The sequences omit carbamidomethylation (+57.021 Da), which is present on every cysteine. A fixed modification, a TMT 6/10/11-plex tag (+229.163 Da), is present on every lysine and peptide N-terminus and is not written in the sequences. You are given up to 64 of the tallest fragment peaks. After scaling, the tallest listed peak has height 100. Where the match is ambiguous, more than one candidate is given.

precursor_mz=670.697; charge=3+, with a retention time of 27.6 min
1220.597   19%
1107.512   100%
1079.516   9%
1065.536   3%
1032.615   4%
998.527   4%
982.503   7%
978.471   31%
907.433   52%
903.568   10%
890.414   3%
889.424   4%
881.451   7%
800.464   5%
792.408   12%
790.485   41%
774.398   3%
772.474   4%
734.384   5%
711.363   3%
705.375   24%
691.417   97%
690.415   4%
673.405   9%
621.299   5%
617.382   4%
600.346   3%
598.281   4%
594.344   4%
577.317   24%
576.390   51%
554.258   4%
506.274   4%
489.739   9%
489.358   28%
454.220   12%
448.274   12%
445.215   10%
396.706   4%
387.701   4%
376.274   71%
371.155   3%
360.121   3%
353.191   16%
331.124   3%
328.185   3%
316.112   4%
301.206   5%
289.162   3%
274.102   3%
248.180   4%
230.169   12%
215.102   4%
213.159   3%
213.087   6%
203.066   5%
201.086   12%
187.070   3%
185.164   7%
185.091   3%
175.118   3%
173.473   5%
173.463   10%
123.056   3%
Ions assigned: y1 at 376.274 | y2 at 489.358 | y3 at 576.390 | y4 at 691.417 | y5 at 790.485 | y6 at 903.568 | y7 at 1032.615 | b1 at 301.206 | b2 at 448.274 | b3 at 577.317 | b4 at 705.375 | b5 at 792.408 | b6 at 907.433 | b7 at 978.471 | b8 at 1107.512 | b9 at 1220.597 | y4-18 at 673.405 | y5-18 at 772.474 | b5-18 at 774.398 | b6-18 at 889.424 | b6-17 at 890.414 | a8 at 1079.516 | internal-LV-28 at 185.164 | internal-DA at 187.070 | internal-AE at 201.086 | internal-SD at 203.066 | internal-LV at 213.159 | internal-VD at 215.102 | internal-SDA at 274.102 | internal-DAE at 316.112 | internal-LVD at 328.185 | internal-QSD at 331.124 | whole tag at 230.169
Call: AFEQSDAELVDSIK (confidence 0.99)
PTMs: only the fixed ones | Explained intensity: 81% | Bond coverage: 13 of 13 | Species: Chaetomium thermophilum | Measured neutral mass: 2009.069 Da | Order taken from the database: none

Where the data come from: This one is from Thermochaetoides thermophila. Conditions of this sample: strain: CGMCC 3.17990; material: mycelium; medium: CCM medium; time: 3 days growth; temperature: 30, 50 and 55 °C mixed in one TMT set; fraction: 6. Digested with trypsin. Spectra were acquired by HCD fragmentation; the instrument was Q Exactive Plus.